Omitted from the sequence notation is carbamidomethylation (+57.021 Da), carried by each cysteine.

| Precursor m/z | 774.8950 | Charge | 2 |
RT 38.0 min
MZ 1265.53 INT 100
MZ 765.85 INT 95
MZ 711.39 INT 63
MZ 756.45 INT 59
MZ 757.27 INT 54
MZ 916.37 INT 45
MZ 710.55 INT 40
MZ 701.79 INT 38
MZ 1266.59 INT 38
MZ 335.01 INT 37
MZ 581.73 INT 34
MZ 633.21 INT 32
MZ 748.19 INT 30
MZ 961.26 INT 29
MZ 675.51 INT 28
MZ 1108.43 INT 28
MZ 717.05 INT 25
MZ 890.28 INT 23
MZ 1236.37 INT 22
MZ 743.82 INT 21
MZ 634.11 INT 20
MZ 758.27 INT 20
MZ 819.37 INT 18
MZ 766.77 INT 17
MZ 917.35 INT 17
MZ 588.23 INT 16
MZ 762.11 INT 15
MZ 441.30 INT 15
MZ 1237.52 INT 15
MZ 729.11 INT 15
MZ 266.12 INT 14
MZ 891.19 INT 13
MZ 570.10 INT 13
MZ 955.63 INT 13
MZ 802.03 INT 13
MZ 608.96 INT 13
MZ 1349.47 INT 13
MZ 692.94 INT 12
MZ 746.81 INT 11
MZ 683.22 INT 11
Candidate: KAIGAFAAADSFDHK, confident, 99%
Modifications: none; Chemical formula: C70H105N19O21; Calculated mass: 1547.7732 Da; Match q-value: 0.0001; Observed mass: 1547.775 Da; Residues whose order the peaks leave open: G4-A5, S11-D13, H14-K15
Peak labels: y5 = 633.21, y6 = 748.19, y7 = 819.37, y8 = 890.28, y9 = 961.26, y10 = 1108.43, y12 = 1236.37, y13 = 1349.47, y13++ = 675.51, y14++ = 710.55, b5 = 441.30, b6 = 588.23, b10 = 916.37, b13 = 1265.53, y2-H2O = 266.12, b6-H2O = 570.10, b14++ or y14-H2O++ = 701.79, parent-H2O++ = 765.85, y8 M+1 = 891.19, b10 M+1 = 917.35, y12 M+1 = 1237.52, b13 M+1 = 1266.59

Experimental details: Enzymatic digestion was performed using trypsin. The fragments were produced by CID. Fragments were measured at unit resolution, so match them within 0.5 m/z.